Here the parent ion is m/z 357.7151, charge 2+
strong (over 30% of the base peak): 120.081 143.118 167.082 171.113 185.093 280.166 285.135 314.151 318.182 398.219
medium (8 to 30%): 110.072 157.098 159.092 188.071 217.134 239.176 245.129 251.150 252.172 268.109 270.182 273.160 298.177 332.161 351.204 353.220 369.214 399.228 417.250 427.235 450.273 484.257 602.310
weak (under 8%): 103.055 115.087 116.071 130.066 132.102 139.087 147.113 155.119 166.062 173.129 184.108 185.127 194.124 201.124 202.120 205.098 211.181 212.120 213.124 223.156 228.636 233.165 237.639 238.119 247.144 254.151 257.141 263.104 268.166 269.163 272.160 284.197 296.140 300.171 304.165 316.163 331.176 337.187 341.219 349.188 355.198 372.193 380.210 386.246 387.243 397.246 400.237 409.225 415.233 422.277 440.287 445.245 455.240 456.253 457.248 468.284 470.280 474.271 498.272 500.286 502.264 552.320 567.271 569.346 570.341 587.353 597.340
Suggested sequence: SPIVGNK
Conf.: 0.65
Observed mass: 713.416 Da
Fragment annotation:
167.082 → b2-H2O
280.166 → b3-H2O
318.182 → y3
185.093 → b2
298.177 → b3
270.182 → a3
157.098 → a2
417.250 → y4
397.246 → b4
147.113 → y1

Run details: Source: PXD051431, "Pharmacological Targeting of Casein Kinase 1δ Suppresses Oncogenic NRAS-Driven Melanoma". Species: Homo sapiens. Experimental condition: strain: SK-MEL-103; material: cells; treatment: bait: FLAG-S-NRAS Q61R; extract: tandem affinity purification (anti-FLAG then S-protein). Peptides were generated by digestion with trypsin. MS/MS on Q Exactive, fragmentation by HCD.